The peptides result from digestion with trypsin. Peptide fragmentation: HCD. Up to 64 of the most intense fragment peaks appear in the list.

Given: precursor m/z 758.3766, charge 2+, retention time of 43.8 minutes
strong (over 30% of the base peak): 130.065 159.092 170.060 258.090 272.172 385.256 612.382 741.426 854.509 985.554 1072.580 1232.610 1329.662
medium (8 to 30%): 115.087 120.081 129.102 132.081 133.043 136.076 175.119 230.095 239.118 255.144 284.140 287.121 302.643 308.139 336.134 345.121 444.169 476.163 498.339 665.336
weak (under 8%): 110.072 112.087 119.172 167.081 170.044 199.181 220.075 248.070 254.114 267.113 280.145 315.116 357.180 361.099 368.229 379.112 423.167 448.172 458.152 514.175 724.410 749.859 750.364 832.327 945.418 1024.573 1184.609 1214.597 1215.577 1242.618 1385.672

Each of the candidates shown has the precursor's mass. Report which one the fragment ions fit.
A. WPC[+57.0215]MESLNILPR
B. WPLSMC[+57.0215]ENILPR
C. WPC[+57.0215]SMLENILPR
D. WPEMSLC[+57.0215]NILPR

Option C, WPC[+57.0215]SMLENILPR. Counting the matched b and y ions gives 11 for A, 10 for B, 14 for C and 9 for D.

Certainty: secure
Explained peaks: immonium R-NH3 at 112.087 | immonium C(cam) at 133.043 | immonium W at 159.092 | y1 at 175.119 | int. C[+57.0215]S-CO at 220.075 | int. PC[+57.0215]-CO at 230.095 | int. C[+57.0215]S at 248.070 | y2-NH3 at 255.144 | int. PC[+57.0215] at 258.090 | y2 at 272.172 | b2 at 284.140 | int. PC[+57.0215]S at 345.121 | int. LEN at 357.180 | int. C[+57.0215]SM-H2O at 361.099 | y3-NH3 at 368.229 | int. C[+57.0215]SM at 379.112 | y3 at 385.256 | b3 at 444.169 | int. PC[+57.0215]SM at 476.163 | y4 at 498.339 | y5 at 612.382 | y11++ at 665.336 | y6 at 741.426 | precursor-NH3++ at 749.859 | precursor-NH3++ isotope at 750.364 | y7 at 854.509 | y8 at 985.554 | y9 at 1072.580 | y10-H2O at 1214.597 | y10-NH3 at 1215.577 | y10 at 1232.610 | y11 at 1329.662